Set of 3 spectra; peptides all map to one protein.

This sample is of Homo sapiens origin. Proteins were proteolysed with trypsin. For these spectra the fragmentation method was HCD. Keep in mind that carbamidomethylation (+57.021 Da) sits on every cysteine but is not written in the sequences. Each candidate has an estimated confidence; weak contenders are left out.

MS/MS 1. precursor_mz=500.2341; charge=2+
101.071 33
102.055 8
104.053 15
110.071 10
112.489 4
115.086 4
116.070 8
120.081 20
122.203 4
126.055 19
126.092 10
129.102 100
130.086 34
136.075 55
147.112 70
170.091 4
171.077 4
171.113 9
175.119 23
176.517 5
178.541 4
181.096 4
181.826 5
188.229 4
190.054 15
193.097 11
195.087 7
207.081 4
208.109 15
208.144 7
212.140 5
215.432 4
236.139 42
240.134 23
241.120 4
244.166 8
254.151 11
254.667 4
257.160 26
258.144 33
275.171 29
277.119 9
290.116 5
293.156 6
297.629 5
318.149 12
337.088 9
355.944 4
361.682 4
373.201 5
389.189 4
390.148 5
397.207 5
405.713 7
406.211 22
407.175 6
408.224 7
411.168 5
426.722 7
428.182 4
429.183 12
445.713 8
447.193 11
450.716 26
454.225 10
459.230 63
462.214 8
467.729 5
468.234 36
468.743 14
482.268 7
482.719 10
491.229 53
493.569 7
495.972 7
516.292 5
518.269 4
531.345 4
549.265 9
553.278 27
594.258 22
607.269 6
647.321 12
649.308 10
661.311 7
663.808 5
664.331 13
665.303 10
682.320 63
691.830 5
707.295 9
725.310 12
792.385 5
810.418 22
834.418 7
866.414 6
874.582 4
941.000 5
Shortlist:
#1 [+42.0106]-M[+15.9949]KEFMQK | confident
Peak labels:
- y1-H2O, 129.102
- y1, 147.112
- y5, 682.320
- precursor-H2O^2+, 491.229
- precursor-CH4SO^2+, 468.234
- y1-NH3, 130.086
- y2-NH3, 258.144
- imm. Q, 101.071
- y2, 275.171
- y4, 553.278
- y2-H2O, 257.160
- y6, 810.418
- b4, 594.258
- y3, 406.211
- imm. F, 120.081
- b1, 190.054
- imm. M, 104.053
- b2, 318.149
- b3-H2O, 429.183
- b5, 725.310
- b3, 447.193
- b2-CH4SO, 254.151
- y5-NH3, 665.303
- b5-H2O, 707.295
- imm. E, 102.055
- y6^2+, 405.713
- internal FMQ, 407.175
- y6-NH3^2+, 397.207
- b4^2+, 297.629
- y3-NH3, 389.189

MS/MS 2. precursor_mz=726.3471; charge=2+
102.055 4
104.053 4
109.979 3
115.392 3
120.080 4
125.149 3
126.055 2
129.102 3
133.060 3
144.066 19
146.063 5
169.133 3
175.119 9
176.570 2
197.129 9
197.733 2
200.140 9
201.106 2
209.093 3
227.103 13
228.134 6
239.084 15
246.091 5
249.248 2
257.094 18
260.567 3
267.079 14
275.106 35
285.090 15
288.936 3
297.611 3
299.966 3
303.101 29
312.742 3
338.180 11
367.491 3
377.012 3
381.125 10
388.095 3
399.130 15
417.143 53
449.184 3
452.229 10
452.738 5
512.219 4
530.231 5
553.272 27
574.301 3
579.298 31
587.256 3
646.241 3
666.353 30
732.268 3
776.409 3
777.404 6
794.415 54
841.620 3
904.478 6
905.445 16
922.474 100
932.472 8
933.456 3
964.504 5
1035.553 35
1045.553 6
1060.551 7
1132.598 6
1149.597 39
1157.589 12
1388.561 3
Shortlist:
#1 [+42.0106]-EMNIQQLTNYR | confident
Peak labels:
- y7, 922.474
- y6, 794.415
- b3, 417.143
- y9, 1149.597
- a2, 275.106
- y8, 1035.553
- y5, 666.353
- b2, 303.101
- y4, 553.272
- a1, 144.066
- y7-NH3, 905.445
- b2-H2O, 285.090
- b3-H2O, 399.130
- y2, 338.180
- y3, 452.229
- y1, 175.119
- internal NI-CO, 200.140
- internal NI, 228.134
- b4, 530.231
- internal MN, 246.091
- y7-H2O^2+, 452.738
- imm. M, 104.053
- b4-H2O, 512.219
- imm. E, 102.055
- y6-H2O, 776.409

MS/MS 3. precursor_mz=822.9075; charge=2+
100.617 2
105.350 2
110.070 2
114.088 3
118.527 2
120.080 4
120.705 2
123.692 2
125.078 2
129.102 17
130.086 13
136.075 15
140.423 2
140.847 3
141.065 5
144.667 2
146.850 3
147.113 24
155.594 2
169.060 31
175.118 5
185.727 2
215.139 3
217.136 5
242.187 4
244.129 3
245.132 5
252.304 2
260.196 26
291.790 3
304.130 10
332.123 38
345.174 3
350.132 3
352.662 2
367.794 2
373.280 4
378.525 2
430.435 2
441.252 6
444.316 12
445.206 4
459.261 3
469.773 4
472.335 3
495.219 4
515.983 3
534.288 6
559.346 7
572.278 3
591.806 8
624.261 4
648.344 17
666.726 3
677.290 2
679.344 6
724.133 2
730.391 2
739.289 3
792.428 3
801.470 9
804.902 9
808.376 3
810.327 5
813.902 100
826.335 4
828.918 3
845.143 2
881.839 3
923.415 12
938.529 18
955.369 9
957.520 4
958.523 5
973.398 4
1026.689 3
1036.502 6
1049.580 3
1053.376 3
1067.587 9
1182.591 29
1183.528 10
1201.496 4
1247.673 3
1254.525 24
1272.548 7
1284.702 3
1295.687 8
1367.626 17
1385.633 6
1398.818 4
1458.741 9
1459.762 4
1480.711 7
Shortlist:
#1 [+42.0106]-SGYIDEHELDALLK | confident
Peak labels:
- precursor-H2O^2+, 813.902
- b3-H2O, 332.123
- b2-H2O, 169.060
- y10, 1182.591
- y2, 260.196
- y1, 147.113
- b11-H2O, 1254.525
- y8, 938.529
- y11^2+, 648.344
- b12-H2O, 1367.626
- y1-H2O, 129.102
- imm. Y, 136.075
- y1-NH3, 130.086
- y4, 444.316
- y7, 801.470
- b8-H2O, 955.369
- y12, 1458.741
- y9, 1067.587
- y11, 1295.687
- y10^2+, 591.806
- b13-H2O, 1480.711
- b11, 1272.548
- y5, 559.346
- y9^2+, 534.288
- b12, 1385.633
- y3, 373.280
- b10, 1201.496
- b4-H2O, 445.206
- y8^2+, 469.773
- b7-H2O, 826.335
- y2-H2O, 242.187
- internal IDEH, 495.219
- b8, 973.398
- b3, 350.132
- y9-H2O, 1049.580
- imm. H, 110.070

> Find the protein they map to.
Calretinin (CALB2, P22676).

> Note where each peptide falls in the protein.
MKEFMQK (68-74), SGYIDEHELDALLK (212-225), EMNIQQLTNYR (234-244).

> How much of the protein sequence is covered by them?
32 of 271 residues, which is 12%.